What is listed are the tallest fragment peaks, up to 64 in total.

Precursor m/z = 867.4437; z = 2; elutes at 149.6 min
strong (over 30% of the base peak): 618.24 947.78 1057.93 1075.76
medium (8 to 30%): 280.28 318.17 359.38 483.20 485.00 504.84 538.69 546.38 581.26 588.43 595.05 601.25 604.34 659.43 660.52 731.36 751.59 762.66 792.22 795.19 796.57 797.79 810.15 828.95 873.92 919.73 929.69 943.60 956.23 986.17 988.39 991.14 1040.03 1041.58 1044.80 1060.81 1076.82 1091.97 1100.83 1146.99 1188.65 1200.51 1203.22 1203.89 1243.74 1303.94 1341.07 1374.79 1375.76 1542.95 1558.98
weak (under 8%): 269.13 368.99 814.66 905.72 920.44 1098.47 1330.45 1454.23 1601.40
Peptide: DLMADLKSELSGDLAR (very high, 99%)
Bond coverage: 10 of 15 | Protein match: Annexin A6 (ANXA6, P79134) | Residues: 412-427 | Order not fixed by the main ion series: L2-M3, S8-E9, G12-D13, L14-R16
Assigned peaks: 359.38 [y3] | 618.24 [y6] | 731.36 [y7] | 947.78 [y9] | 1075.76 [y10] | 538.69 [y10++] | 1188.65 [y11] | 595.05 [y11++] | 1303.94 [y12] | 1374.79 [y13] | 810.15 [y15++] | 546.38 [b5] | 659.43 [b6] | 1203.89 [b11] | 1375.76 [b13] | 1098.47 [b10-H2O] | 1243.74 [b12-NH3] | 1542.95 [b15-NH3] | 1076.82 [y10 isotope]

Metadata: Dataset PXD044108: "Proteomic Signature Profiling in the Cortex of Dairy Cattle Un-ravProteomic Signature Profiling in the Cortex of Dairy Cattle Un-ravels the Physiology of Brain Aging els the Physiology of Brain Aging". Organism: Bos taurus. Conditions of this sample: material: brain cortex; health: healthy; treatment: adult (7-12 years). The proteins had been digested by trypsin. Setup: LTQ Orbitrap, CID. Low-resolution MS/MS; allow 0.5 m/z on fragment masses.